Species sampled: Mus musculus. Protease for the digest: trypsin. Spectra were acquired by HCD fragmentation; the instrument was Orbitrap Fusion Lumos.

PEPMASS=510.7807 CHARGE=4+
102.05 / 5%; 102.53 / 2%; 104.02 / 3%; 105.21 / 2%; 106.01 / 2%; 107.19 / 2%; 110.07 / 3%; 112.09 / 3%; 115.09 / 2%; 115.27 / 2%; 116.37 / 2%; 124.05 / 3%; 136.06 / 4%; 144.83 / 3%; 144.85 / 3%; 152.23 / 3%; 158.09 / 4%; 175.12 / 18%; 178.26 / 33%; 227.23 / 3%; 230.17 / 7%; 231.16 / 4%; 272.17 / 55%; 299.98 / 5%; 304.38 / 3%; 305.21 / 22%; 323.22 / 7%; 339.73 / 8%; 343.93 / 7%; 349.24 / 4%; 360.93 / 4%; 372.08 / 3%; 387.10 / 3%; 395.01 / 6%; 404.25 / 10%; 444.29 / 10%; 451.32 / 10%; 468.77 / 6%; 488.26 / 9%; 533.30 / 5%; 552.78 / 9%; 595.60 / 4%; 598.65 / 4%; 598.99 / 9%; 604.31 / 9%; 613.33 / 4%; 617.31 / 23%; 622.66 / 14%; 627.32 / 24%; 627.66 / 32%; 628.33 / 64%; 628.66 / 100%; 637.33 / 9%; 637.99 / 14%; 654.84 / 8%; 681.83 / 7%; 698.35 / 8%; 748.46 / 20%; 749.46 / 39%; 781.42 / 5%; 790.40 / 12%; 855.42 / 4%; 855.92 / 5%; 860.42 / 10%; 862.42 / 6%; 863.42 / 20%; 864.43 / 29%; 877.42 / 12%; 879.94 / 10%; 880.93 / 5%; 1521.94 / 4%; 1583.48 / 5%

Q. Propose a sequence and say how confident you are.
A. (tmtpro)-RPSSGGEEEEK(tmtpro)AR
Probability correct: 0.99

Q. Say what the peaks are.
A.
m/z 175.12: y1
m/z 339.73: y3++
m/z 404.25: y4++
m/z 468.77: y5++
m/z 533.30: y6++
m/z 654.84: y9++
m/z 698.35: y10++
m/z 790.40: y12++
m/z 231.16: b1++
m/z 488.26: b7++
m/z 552.78: b8++
m/z 617.31: b9++
m/z 681.83: b10++
m/z 598.99: b11+++
m/z 622.66: b12+++
m/z 158.09: y1-NH3
m/z 102.05: imm(E)
m/z 112.09: imm(R-NH3)
m/z 305.21: whole tag

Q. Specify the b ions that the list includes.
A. b1, b7, b8, b9, b10, b11 and b12.

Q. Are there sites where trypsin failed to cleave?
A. 1, located after K11.

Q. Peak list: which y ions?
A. y1, y3, y4, y5, y6, y9, y10 and y12.

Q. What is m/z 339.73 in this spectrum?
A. mz=339.73; ion=y3++; description=the last 3 residues (KAR), charge 2+